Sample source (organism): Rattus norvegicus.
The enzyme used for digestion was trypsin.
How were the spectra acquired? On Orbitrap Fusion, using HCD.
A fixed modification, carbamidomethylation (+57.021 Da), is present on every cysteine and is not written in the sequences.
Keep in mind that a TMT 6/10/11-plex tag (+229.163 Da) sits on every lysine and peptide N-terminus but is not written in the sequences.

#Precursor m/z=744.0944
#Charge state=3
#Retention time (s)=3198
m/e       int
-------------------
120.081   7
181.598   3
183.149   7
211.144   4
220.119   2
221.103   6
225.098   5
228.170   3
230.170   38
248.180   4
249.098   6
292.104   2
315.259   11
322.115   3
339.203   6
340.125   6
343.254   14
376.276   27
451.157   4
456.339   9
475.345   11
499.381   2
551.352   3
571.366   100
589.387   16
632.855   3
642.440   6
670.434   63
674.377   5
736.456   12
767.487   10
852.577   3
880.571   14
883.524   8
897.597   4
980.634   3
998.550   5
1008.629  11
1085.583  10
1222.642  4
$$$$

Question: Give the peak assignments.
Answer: 376.276 is y(1); 475.345 is y(2); 589.387 is y(3); 736.456 is y(4); 883.524 is y(5); 998.550 is y(6); 1085.583 is y(7); 1222.642 is y(8); 343.254 is b(1); 456.339 is b(2); 571.366 is b(3); 670.434 is b(4); 767.487 is b(5); 880.571 is b(6); 1008.629 is b(7); 674.377 is b(10)++; 315.259 is a(1); 642.440 is a(4); 852.577 is a(6); 980.634 is a(7); 183.149 is internal PL-CO; 211.144 is internal PL; 225.098 is internal HS; 322.115 is internal HSD-H2O; 339.203 is internal PLQ; 340.125 is internal HSD; 120.081 is imm(F); 230.170 is whole tag

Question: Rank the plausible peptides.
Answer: ILDVPLQHSDFFNVK 0.99